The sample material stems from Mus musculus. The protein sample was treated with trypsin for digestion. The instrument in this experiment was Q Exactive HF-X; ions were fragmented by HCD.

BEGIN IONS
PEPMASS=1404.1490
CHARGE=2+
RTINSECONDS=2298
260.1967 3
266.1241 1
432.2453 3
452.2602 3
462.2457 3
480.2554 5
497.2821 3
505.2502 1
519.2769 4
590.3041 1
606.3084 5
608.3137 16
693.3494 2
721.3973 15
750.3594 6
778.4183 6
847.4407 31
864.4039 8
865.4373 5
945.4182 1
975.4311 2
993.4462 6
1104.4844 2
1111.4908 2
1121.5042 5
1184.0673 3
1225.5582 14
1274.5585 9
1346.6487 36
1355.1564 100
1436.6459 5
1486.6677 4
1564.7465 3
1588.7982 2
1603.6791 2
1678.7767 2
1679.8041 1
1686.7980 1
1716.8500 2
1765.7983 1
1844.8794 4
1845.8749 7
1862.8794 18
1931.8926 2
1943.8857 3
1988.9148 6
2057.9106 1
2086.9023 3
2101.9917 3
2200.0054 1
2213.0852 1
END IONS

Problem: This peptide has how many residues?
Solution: Its length is 27 residues.

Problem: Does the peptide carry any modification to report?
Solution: Yes. Modification list: phosphorylation on S9.

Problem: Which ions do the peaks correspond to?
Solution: y2+ at 260.1967, HQ internal at 266.1241, y4+ at 432.2453, a5+ at 452.2602, b5-H2O+ at 462.2457, b5+ at 480.2554, y5+ at 519.2769, b6-H2O+ at 590.3041, y6+ at 606.3084, b6+ at 608.3137, b7+ at 721.3973, y8+ at 750.3594, b8+ at 778.4183, b9-H3PO4+ at 847.4407, y9+ at 864.4039, b9+ at 945.4182, y10-H2O+ at 975.4311, y10+ at 993.4462, y11-NH3+ at 1104.4844, b11-H2O+ at 1111.4908, y11+ at 1121.5042, y23-H3PO4++ at 1184.0673, b25++ at 1274.5585, precursor-H3PO4++ at 1355.1564, y14+ at 1436.6459, b14+ at 1486.6677, y15+ at 1564.7465, b16-H3PO4+ at 1588.7982, y16+ at 1678.7767, b16+ at 1686.7980, b17-H3PO4+ at 1716.8500, y18+ at 1862.8794, y19-H3PO4+ at 1931.8926, b18+ at 1943.8857, y20-H3PO4+ at 1988.9148, b19+ at 2057.9106, y20+ at 2086.9023, y21-H3PO4+ at 2101.9917

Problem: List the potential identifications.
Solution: AALSHQLGS[Phospho]PSNKDSLQENGSSSGDLK (high, 99%)

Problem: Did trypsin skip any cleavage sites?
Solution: The missed-cleavage count is 1, with no cut after K13.

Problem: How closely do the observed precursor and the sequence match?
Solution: The error is +2.3 ppm, given a calculated m/z of 1404.1458.